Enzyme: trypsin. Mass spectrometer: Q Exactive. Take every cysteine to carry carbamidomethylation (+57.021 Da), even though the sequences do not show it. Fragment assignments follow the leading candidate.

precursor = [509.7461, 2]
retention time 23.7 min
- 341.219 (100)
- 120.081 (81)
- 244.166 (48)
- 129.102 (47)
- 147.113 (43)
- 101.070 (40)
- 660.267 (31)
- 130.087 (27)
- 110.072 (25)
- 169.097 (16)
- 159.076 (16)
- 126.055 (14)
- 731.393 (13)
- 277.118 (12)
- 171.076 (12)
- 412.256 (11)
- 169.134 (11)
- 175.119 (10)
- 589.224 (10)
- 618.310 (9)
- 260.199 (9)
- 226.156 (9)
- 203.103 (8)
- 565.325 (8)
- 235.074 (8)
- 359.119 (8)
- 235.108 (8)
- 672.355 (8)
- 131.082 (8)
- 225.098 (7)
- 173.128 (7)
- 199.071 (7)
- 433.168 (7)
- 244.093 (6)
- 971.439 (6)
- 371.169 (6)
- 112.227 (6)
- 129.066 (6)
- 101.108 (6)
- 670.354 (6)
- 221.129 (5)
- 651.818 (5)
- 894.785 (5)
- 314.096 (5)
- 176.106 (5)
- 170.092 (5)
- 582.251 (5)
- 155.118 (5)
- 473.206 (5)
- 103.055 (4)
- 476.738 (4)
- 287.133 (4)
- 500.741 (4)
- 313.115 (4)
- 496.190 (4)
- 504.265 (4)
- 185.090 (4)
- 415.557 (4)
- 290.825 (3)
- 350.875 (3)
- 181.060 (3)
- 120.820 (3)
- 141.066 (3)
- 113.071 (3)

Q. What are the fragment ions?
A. {"147.113": "y1", "244.166": "y2", "341.219": "y3", "412.256": "y4", "129.102": "y1-H2O", "130.087": "y1-NH3", "226.156": "y2-H2O", "670.354": "y6-H2O", "199.071": "b2-NH3", "313.115": "b3-H2O", "314.096": "b3-NH3", "589.224": "b5-H2O", "660.267": "b6-H2O", "101.070": "a1", "500.741": "prec-H2O++", "169.097": "internal-AP", "277.118": "internal-FE", "101.108": "imm K", "120.081": "imm F"}

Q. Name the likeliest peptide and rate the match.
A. QSDFEAPPK, probability 98%

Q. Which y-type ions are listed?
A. y1, y2, y3 and y4.

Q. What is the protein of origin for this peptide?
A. Protease 2 (ptrB, S5ZKZ4, Treponema pedis), residues 37 to 45.